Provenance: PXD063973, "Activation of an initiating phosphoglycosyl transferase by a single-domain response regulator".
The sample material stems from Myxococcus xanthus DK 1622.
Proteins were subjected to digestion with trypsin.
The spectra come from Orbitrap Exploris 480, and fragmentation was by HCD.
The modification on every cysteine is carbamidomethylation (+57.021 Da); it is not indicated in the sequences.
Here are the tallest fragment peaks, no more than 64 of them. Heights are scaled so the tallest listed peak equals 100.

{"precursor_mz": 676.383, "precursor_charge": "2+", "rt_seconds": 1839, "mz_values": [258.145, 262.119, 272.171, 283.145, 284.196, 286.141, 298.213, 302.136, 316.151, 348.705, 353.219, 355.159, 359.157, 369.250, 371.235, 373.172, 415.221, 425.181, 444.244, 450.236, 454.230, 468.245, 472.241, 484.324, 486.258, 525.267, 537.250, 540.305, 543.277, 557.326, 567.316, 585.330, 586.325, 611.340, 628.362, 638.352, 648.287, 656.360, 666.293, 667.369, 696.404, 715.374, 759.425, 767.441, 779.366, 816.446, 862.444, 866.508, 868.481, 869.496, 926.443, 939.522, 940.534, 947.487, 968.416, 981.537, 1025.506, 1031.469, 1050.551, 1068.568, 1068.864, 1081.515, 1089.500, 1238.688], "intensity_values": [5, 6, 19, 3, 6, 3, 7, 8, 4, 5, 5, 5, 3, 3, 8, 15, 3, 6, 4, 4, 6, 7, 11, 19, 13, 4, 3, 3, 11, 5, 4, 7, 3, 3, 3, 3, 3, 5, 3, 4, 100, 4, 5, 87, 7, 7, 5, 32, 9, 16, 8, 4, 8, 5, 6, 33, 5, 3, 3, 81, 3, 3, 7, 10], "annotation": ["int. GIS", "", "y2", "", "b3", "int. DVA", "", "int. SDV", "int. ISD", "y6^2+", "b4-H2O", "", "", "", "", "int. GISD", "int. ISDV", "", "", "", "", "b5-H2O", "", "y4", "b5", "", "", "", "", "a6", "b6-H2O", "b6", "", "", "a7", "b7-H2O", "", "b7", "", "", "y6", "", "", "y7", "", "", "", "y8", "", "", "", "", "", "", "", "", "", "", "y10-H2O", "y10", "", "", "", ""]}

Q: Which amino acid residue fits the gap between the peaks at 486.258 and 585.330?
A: A residue mass of 99.068, that of valine (V), matches the observed gap of 99.072.

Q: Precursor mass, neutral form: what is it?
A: Take the m/z, subtract 1.00728, multiply what remains by 2, and you get 1350.751 Da.

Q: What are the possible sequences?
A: LGISDVAPDLVPR, confident, 99%
Probably mixed in: NFYFLEM[Oxidation]NTR, charge 2, m/z 675.81; its peaks: 262.119 [b2] | 425.181 [b3] | 779.366 [y6] | 926.443 [y7] | 1089.500 [y8]